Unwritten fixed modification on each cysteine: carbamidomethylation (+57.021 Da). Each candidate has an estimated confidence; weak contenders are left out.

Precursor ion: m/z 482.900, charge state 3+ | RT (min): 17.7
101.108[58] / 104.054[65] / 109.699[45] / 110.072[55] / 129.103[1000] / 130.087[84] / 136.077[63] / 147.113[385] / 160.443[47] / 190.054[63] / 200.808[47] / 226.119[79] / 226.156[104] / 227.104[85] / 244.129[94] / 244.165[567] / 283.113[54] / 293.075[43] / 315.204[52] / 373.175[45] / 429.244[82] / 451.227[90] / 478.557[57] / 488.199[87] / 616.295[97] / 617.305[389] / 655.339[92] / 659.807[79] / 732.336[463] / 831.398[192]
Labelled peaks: 147.113 [y1] | 244.165 [y2] | 315.204 [y3] | 429.244 [y4] | 617.305 [y6] | 732.336 [y7] | 831.398 [y8] | 659.807 [y12²⁺] | 244.129 [b2] | 373.175 [b3] | 488.199 [b4] | 616.295 [b5] | 129.103 [y1-H2O] | 130.087 [y1-NH3] | 226.156 [y2-H2O] | 226.119 [b2-H2O] | 227.104 [b2-NH3] | 101.108 [a1] | 104.054 [imm(M)]
First choice: KDEN(deam)KVDGMNAPK [secure]
Mods: deamidation on N4
Chemical formula: C59H99N17O23S
Monoisotopic mass: 1445.6820 Da
Matched intensity: 86%
Bond coverage: 11 of 12
From protein: Eukaryotic translation initiation factor 4B (EIF4B, P23588)
Location: 525-537
Residues the ladder does not order: G8-M9

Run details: The origin of the sample is Homo sapiens. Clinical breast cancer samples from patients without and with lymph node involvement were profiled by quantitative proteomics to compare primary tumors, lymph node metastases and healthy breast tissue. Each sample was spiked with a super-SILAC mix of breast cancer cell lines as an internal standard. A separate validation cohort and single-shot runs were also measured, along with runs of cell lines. The sample: strain: MCF7; material: cell line. Protease for the digest: trypsin. Fragmentation: HCD.